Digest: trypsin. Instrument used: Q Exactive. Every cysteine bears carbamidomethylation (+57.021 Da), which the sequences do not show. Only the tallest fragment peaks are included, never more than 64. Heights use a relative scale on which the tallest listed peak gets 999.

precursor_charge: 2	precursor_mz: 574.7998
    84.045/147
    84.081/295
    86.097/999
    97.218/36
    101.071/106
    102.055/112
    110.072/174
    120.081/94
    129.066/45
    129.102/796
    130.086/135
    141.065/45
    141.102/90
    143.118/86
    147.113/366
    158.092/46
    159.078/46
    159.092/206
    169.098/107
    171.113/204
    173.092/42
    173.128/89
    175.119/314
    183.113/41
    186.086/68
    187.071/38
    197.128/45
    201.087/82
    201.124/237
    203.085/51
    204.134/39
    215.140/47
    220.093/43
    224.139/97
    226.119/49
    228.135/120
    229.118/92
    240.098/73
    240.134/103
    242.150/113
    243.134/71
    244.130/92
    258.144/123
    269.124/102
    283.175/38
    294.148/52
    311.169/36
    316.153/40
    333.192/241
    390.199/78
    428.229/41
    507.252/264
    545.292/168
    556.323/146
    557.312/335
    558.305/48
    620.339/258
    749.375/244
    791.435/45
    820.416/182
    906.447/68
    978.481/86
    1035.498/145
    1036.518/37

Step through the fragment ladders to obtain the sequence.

Precursor m/z 574.7998 at 2+ works out to 1147.585 Da neutral mass.

We read the y series from the C-terminus, starting from water plus a proton (19.018):
y1 175.119: +156.101 = R
y3 333.192: +158.073 = a gap that may be A + S, or G + T (this step gives no order)
y5 507.252: +174.060 = maybe S + S
y6 620.339: +113.087 = L/I
y7 749.375: +129.036 = E
y8 820.416: +71.041 = A
y10 978.481: +158.065 = a gap that may be A + S, or G + T (this step gives no order)
y11 1035.498: +57.017 = G
Remaining mass between the last y ion and MH+: 113.09 = L/I

b ions in order from the N-terminus, measured from a proton (1.007):
b2 171.113: +170.106 = a gap that may be A + V, or G + L/I (this step gives no order)
b3 228.135: +57.022 = G

The complement of y 820.416 lies 101.05 from b 228.135: T

What the steps support is LGGTAEL[174.060 Da][158.073 Da]R; they leave the rest open. I and L are not distinguished.

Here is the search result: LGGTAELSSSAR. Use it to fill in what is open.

- SS: calculated 174.064, observed 174.060
- SA: calculated 158.069, observed 158.073
The whole peptide comes to 1147.583 Da, against 1147.585 measured.

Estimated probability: 0.99
Labelled peaks: 84.05 = immonium E-18; 86.10 = immonium L/I; 102.06 = immonium E; 143.12 = a2; 158.09 = y1-17; 171.11 = b2; 175.12 = y1; 228.14 = b3; 311.17 = b4-18; 333.19 = y3; 507.25 = y5; 620.34 = y6; 749.38 = y7; 820.42 = y8; 978.48 = y10; 1035.50 = y11